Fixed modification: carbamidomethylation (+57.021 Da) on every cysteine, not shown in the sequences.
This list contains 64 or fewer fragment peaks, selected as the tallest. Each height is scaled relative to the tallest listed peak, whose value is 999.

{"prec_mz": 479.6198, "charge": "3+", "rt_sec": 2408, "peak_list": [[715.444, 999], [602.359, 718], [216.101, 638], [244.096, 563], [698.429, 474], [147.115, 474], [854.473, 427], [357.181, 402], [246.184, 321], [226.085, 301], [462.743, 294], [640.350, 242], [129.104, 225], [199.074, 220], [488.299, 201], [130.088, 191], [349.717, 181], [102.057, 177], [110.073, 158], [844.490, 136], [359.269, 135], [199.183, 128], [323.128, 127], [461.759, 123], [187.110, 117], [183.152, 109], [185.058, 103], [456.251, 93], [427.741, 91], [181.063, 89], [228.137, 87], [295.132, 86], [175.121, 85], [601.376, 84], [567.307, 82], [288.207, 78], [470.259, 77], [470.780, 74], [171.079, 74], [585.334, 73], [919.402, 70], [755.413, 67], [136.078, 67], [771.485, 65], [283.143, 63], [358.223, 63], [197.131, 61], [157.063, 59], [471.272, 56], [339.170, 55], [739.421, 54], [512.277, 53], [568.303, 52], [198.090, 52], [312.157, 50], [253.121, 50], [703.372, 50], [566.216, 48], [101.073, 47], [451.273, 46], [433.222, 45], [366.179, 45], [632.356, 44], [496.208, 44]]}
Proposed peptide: KASAPGQVPIAELR [0.90]
Molecular formula: C63H109N19O19
Calculated mass: 1435.8147 Da
Intensity explained: 14%
Taxon: Carnobacterium maltaromaticum
Ion assignments: y1 at 175.121; y2 at 288.207; y5 at 601.376; y6 at 698.429; y6(2+) at 349.717; b5(2+) at 228.137; b7 at 640.350; b8 at 739.421; imm(Q) at 101.073; imm(E) at 102.057

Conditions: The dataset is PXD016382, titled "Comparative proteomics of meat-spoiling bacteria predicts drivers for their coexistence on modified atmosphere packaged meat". Sample details: material: bacterial cells; medium: meat simulation medium; time: exponential growth phase. Digest: trypsin. The peptide ions were fragmented by HCD; the mass spectrometer was Q Exactive HF-X.